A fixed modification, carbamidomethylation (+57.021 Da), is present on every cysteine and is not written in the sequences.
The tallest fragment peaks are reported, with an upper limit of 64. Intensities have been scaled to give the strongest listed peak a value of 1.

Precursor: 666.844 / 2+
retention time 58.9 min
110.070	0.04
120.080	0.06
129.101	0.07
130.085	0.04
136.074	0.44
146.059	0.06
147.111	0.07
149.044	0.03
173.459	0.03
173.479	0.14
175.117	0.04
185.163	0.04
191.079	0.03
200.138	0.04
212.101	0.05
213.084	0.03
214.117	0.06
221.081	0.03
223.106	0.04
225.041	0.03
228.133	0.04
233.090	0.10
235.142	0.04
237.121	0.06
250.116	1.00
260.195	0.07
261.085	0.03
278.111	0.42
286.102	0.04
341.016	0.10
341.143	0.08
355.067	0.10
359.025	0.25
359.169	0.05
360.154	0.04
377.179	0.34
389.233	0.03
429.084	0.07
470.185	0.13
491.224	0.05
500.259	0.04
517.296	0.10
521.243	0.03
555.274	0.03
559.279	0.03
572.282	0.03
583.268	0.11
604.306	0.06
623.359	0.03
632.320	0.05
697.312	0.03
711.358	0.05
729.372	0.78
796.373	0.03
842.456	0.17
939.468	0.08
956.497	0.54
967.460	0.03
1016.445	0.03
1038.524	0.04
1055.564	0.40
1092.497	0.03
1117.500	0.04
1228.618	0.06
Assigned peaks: 147.111 y1 +K, 260.195 y2 +L, 389.233 y3 +E, 517.296 y4 +Q, 632.320 y5 +D, 729.372 y6 +P, 842.456 y7 +L, 956.497 y8 +N, 1055.564 y9 +V, 278.111 b2 +NY, 377.179 b3 +V, 491.224 b4 +N, 604.306 b5 +L, 129.101 y1-H2O, 130.085 y1-NH3, 711.358 y6-H2O, 939.468 y8-NH3, 261.085 b2-NH3, 359.169 b3-H2O, 360.154 b3-NH3, 250.116 a2, 200.138 internal NL-CO, 213.084 internal PD, 214.117 internal VN, 228.133 internal NL, 341.143 internal PDQ, 470.185 internal PDQE, 583.268 internal PDQEL, 136.074 Imm-Y
Sequence: NYVNLPDQELK (99%)
Modified residues: none
Chemical formula: C59H93N15O20
Matched intensity: 74%
Backbone bonds with an ion: 9 of 10
Stretches of unproven order: N1-Y2

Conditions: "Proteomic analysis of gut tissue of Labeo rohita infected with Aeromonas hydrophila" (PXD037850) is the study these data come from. Species: Labeo rohita. Conditions of this sample: material: intestine tissue; treatment: vehicle (PBS injection); time: 48 hours post infection. Digestion was done with trypsin. Note that the data were acquired on Orbitrap Fusion with HCD fragmentation.